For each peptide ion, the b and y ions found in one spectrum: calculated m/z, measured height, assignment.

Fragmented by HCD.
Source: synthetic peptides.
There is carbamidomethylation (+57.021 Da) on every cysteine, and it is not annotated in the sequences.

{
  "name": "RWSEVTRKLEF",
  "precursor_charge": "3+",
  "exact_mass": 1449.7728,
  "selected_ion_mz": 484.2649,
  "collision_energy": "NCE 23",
  "data": [[166.09, 0.596, "y1"], [295.13, 0.044, "y2"], [446.77, 0.321, "y7++"], [458.24, 0.112, "b7++"], [522.29, 0.133, "b8++"], [559.26, 0.287, "b4"], [578.83, 0.305, "b9++"], [643.35, 1.000, "b10++"], [658.33, 0.054, "b5"], [793.46, 0.044, "y6"]]
}

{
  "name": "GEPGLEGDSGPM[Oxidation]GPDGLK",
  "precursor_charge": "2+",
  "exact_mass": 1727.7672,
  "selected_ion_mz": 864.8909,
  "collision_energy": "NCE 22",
  "data": [[147.11, 0.008, "y1"], [187.07, 0.005, "b2"], [260.20, 0.001, "y2"], [284.12, 0.002, "b3"], [317.22, 0.017, "y3"], [341.15, 0.005, "b4"], [454.23, 0.037, "b5"], [529.30, 0.006, "y5"], [583.27, 0.037, "b6"], [586.32, 0.011, "y6"], [638.28, 0.002, "y13++"], [640.29, 0.007, "b7"], [694.82, 0.006, "y14++"], [755.32, 0.011, "b8"], [771.86, 1.000, "y16++"], [830.41, 0.016, "y8"], [836.38, 0.001, "y17++"], [842.35, 0.011, "b9"], [887.43, 0.021, "y9"], [899.37, 0.008, "b10"], [974.46, 0.031, "y10"], [1089.49, 0.011, "y11"], [1143.46, 0.006, "b12"], [1146.51, 0.064, "y12"], [1200.48, 0.002, "b13"], [1275.55, 0.049, "y13"], [1388.64, 0.005, "y14"], [1412.56, 0.008, "b15"], [1445.66, 0.006, "y15"], [1469.58, 0.001, "b16"], [1542.71, 0.009, "y16"], [1582.67, 0.007, "b17"]]
}

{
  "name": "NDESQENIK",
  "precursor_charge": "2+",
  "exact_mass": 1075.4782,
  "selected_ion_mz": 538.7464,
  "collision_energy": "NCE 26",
  "data": [[147.11, 0.368, "y1"], [230.08, 0.658, "b2"], [359.12, 0.324, "b3"], [374.24, 0.090, "y3"], [503.28, 0.243, "y4"], [631.34, 0.311, "y5"], [718.37, 1.000, "y6"], [847.42, 0.933, "y7"], [962.44, 0.269, "y8"]]
}

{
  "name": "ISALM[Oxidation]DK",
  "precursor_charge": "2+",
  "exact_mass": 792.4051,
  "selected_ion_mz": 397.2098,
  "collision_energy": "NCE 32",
  "data": [[147.11, 0.121, "y1"], [201.12, 0.206, "b2"], [262.14, 0.208, "y2"], [272.16, 0.200, "b3"], [409.18, 0.396, "y3"], [522.26, 0.248, "y4"], [532.28, 0.127, "b5"], [593.30, 0.399, "y5"], [680.33, 1.000, "y6"]]
}

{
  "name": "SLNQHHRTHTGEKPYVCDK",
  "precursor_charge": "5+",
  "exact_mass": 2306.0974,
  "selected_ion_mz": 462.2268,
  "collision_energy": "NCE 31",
  "data": [[147.11, 0.423, "y1"], [201.12, 0.267, "b2"], [261.12, 0.132, "y4++"], [262.14, 0.106, "y2"], [391.18, 1.000, "y6++"], [422.17, 0.409, "y3"], [455.23, 0.237, "y7++"], [519.75, 0.157, "y8++"], [521.24, 0.556, "y4"], [530.93, 0.228, "y13+++"], [548.26, 0.238, "y9++"], [556.28, 0.493, "b9++"], [576.61, 0.410, "y14+++"], [598.78, 0.179, "y10++"], [622.30, 0.571, "y15+++"], [684.30, 0.483, "y5"], [781.35, 0.798, "y6"]]
}

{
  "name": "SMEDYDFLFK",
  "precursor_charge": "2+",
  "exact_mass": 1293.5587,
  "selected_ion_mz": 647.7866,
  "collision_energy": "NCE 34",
  "data": [[147.11, 0.279, "y1"], [219.08, 0.597, "b2"], [294.18, 0.633, "y2"], [348.12, 0.062, "b3"], [407.27, 0.319, "y3"], [463.15, 0.038, "b4"], [474.23, 0.012, "y7++"], [554.33, 0.443, "y4"], [669.36, 0.317, "y5"], [832.42, 0.343, "y6"], [947.45, 0.548, "y7"], [1076.49, 1.000, "y8"]]
}

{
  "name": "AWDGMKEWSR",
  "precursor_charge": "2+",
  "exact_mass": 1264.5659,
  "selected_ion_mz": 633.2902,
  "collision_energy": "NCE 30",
  "data": [[175.12, 0.109, "y1"], [258.12, 0.387, "b2"], [262.15, 0.077, "y2"], [353.19, 0.039, "y5++"], [373.15, 0.132, "b3"], [418.71, 0.010, "y6++"], [430.17, 0.097, "b4"], [447.22, 0.413, "y7++"], [448.23, 0.177, "y3"], [504.73, 0.487, "y8++"], [561.21, 0.031, "b5"], [577.27, 0.289, "y4"], [597.77, 0.486, "y9++"], [689.31, 0.009, "b6"], [705.37, 0.335, "y5"], [818.35, 0.046, "b7"], [836.41, 0.131, "y6"], [893.43, 0.578, "y7"], [1004.43, 0.010, "b8"], [1008.46, 1.000, "y8"], [1091.46, 0.010, "b9"], [1194.54, 0.023, "y9"]]
}

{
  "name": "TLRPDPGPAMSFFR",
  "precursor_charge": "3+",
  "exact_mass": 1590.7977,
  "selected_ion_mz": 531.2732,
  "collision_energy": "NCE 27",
  "data": [[175.12, 0.029, "y1"], [215.14, 0.028, "b2"], [292.16, 0.030, "b5++"], [322.19, 0.041, "y2"], [340.69, 0.056, "b6++"], [344.17, 0.026, "y5++"], [369.20, 0.173, "b7++"], [371.24, 0.049, "b3"], [417.73, 0.247, "b8++"], [428.21, 0.634, "y7++"], [453.25, 0.221, "b9++"], [469.26, 0.136, "y3"], [505.25, 0.107, "y9++"], [518.77, 0.034, "b10++"], [556.29, 0.480, "y4"], [562.28, 0.015, "b11++"], [583.32, 0.365, "b5"], [680.37, 0.020, "b6"], [687.33, 0.615, "y5"], [689.34, 0.075, "y12++"], [737.39, 1.000, "b7"], [745.88, 0.011, "y13++"], [758.37, 0.357, "y6"], [855.42, 0.240, "y7"], [905.48, 0.203, "b9"], [912.44, 0.055, "y8"], [1009.49, 0.016, "y9"], [1036.52, 0.013, "b10"]]
}

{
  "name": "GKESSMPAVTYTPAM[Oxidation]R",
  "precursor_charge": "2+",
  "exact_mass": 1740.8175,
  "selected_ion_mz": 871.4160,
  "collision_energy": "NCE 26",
  "data": [[186.12, 0.066, "b2"], [315.17, 0.059, "b3"], [402.20, 0.063, "b4"], [489.23, 0.055, "b5"], [490.24, 0.157, "y4"], [591.29, 0.075, "y5"], [620.27, 0.466, "b6"], [754.36, 0.074, "y6"], [788.36, 0.050, "b8"], [855.40, 0.272, "y7"], [887.43, 0.163, "b9"], [954.47, 0.062, "y8"], [988.48, 0.024, "b10"], [1025.51, 0.061, "y9"], [1122.56, 1.000, "y10"], [1151.54, 0.045, "b11"], [1252.59, 0.064, "b12"], [1253.60, 0.119, "y11"], [1340.63, 0.021, "y12"], [1427.67, 0.061, "y13"], [1556.71, 0.018, "y14"]]
}

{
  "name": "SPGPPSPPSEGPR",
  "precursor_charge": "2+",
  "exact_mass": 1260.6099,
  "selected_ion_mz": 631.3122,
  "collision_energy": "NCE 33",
  "data": [[175.12, 0.018, "y1"], [185.09, 0.133, "b2"], [242.11, 0.096, "b3"], [272.17, 0.013, "y2"], [321.66, 0.007, "y6++"], [329.19, 0.110, "y3"], [339.17, 0.157, "b4"], [370.19, 0.153, "y7++"], [413.71, 0.011, "y8++"], [436.22, 0.024, "b5"], [458.24, 0.004, "y4"], [462.23, 0.094, "y9++"], [510.76, 1.000, "y10++"], [523.25, 0.063, "b6"], [539.27, 0.111, "y11++"], [545.27, 0.013, "y5"], [587.80, 0.154, "y12++"], [642.32, 0.081, "y6"], [739.37, 0.531, "y7"], [826.41, 0.164, "y8"], [923.46, 0.773, "y9"], [933.43, 0.012, "b10"], [990.45, 0.005, "b11"], [1020.51, 0.112, "y10"], [1077.53, 0.285, "y11"], [1174.59, 0.004, "y12"]]
}

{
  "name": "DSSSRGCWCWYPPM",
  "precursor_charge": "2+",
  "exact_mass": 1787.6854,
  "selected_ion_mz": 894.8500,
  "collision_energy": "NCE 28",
  "data": [[247.11, 0.304, "y2"], [344.16, 1.000, "y3"], [507.23, 0.030, "y4"], [533.23, 0.020, "b5"], [641.74, 0.027, "b10++"], [771.80, 0.013, "b12++"], [936.36, 0.029, "b8"], [1096.39, 0.059, "b9"], [1282.47, 0.085, "b10"], [1445.54, 0.399, "b11"]]
}

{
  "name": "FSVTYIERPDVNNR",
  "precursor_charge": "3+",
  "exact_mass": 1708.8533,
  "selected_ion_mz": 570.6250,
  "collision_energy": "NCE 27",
  "data": [[175.12, 0.014, "y1"], [235.11, 0.162, "b2"], [289.16, 0.005, "y2"], [334.18, 0.011, "b3"], [357.68, 0.004, "y6++"], [435.22, 0.025, "b4"], [435.73, 0.043, "y7++"], [500.25, 0.060, "y8++"], [502.27, 0.051, "y4"], [547.29, 0.004, "b9++"], [556.79, 0.195, "y9++"], [598.29, 0.004, "b5"], [617.30, 0.003, "y5"], [638.33, 0.427, "y10++"], [688.85, 1.000, "y11++"], [714.35, 0.035, "y6"], [738.38, 0.663, "y12++"], [781.90, 0.488, "y13++"]]
}

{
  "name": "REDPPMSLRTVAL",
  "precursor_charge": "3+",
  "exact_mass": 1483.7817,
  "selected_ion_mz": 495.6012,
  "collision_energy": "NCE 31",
  "data": [[132.10, 0.337, "y1"], [201.09, 0.011, "b3++"], [203.14, 0.155, "y2"], [249.62, 0.030, "b4++"], [286.15, 0.025, "b2"], [298.15, 0.064, "b5++"], [401.18, 1.000, "b3"], [494.29, 0.008, "y9++"], [498.23, 0.713, "b4"], [541.77, 0.075, "b9++"], [542.81, 0.010, "y10++"], [559.36, 0.068, "y5"], [592.30, 0.200, "b10++"], [641.83, 0.295, "b11++"], [672.44, 0.085, "y6"], [677.35, 0.495, "b12++"], [726.32, 0.053, "b6"], [759.47, 0.492, "y7"], [813.36, 0.022, "b7"], [890.51, 0.153, "y8"], [987.57, 0.031, "y9"]]
}

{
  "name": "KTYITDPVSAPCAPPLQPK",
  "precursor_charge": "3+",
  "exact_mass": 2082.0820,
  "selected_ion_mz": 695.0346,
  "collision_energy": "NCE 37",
  "data": [[147.11, 0.122, "y1"], [230.15, 0.024, "b2"], [244.17, 0.336, "y2"], [291.68, 0.017, "y5++"], [340.21, 0.124, "y6++"], [372.22, 0.055, "y3"], [393.21, 0.031, "b3"], [410.22, 0.055, "b7++"], [485.31, 0.019, "y4"], [504.27, 0.203, "y9++"], [506.30, 0.050, "b4"], [582.36, 0.177, "y5"], [607.34, 0.051, "b5"], [667.33, 0.048, "b12++"], [679.41, 1.000, "y6"], [722.37, 0.511, "b6"], [750.45, 0.186, "y7"], [819.42, 0.067, "b7"], [910.48, 0.113, "y8"], [918.49, 0.065, "b8"], [920.47, 0.015, "b17++"], [1005.53, 0.044, "b9"], [1007.53, 0.214, "y9"], [1076.56, 0.092, "b10"], [1078.57, 0.029, "y10"], [1165.60, 0.043, "y11"]]
}